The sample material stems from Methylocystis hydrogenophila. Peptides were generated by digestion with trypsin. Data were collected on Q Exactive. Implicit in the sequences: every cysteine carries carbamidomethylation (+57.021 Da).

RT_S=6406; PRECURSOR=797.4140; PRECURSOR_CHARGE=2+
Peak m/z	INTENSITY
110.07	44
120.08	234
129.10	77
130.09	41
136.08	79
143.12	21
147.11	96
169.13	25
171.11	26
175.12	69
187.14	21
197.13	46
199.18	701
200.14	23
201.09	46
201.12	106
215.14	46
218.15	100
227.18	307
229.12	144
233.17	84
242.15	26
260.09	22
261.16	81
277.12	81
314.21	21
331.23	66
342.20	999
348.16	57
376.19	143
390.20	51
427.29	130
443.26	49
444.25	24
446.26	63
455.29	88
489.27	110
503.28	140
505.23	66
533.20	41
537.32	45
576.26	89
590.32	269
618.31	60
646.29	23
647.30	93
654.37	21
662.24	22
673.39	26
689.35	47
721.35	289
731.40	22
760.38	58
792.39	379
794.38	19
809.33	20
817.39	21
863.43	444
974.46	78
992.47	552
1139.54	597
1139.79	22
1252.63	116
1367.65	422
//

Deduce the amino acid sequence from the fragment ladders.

The uncharged mass of the precursor at m/z 797.4140 (2+) is 1592.813 Da.

y series, read from the C-terminus, starting from water plus a proton (19.018):
y1 147.11: +128.09 = K
y2 218.15: +71.04 = A
y3 331.23: +113.08 = L/I
y4 446.26: +115.03 = D
y5 503.28: +57.02 = G
y6 590.32: +87.04 = S
y7 721.35: +131.03 = M
y8 792.39: +71.04 = A
y9 863.43: +71.04 = A
y10 992.47: +129.04 = E
y11 1139.54: +147.07 = F
y12 1252.63: +113.09 = L/I
y13 1367.65: +115.02 = D
What remains between the final y ion and the whole peptide (MH+)? 226.17 = a gap consistent with L/I + L/I

Starting from a proton (1.007), the b series reads from the N-terminus:
b2 227.18: +226.17 = a gap consistent with L/I + L/I
b3 342.20: +115.02 = D
b4 455.29: +113.09 = L/I
b6 731.40: +276.11 = possibly E + F

Result: <gap 226.17>DLFEAAMSGDLAK, incomplete where a mass is shown. L is written for L/I.

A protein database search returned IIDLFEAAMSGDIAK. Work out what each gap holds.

- II: calculated 226.168, observed 226.17
The peptide's calculated mass is 1592.812 Da.

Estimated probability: 99%
Fragment assignments: 120.08 (immonium F) | 129.10 (y1-H2O) | 130.09 (y1-NH3) | 147.11 (y1) | 199.18 (a2) | 200.14 (y2-H2O) | 201.09 (int(EA)) | 201.12 (y2-NH3) | 218.15 (y2) | 227.18 (b2) | 229.12 (int(ID)) | 233.17 (int(LF-CO)) | 260.09 (int(SGD)) | 261.16 (int(LF)) | 277.12 (int(FE)) | 314.21 (a3) | 331.23 (y3) | 342.20 (b3) | 348.16 (int(FEA)) | 376.19 (int(DLF)) | 390.20 (int(LFE)) | 427.29 (a4) | 446.26 (y4) | 455.29 (b4) | 489.27 (int(IDLF)) | 503.28 (y5) | 505.23 (int(DLFE)) | 590.32 (y6) | 618.31 (y12-NH3++) | 721.35 (y7) | 731.40 (b6) | 792.39 (y8) | 863.43 (y9) | 974.46 (y10-H2O) | 992.47 (y10) | 1139.54 (y11) | 1252.63 (y12) | 1367.65 (y13)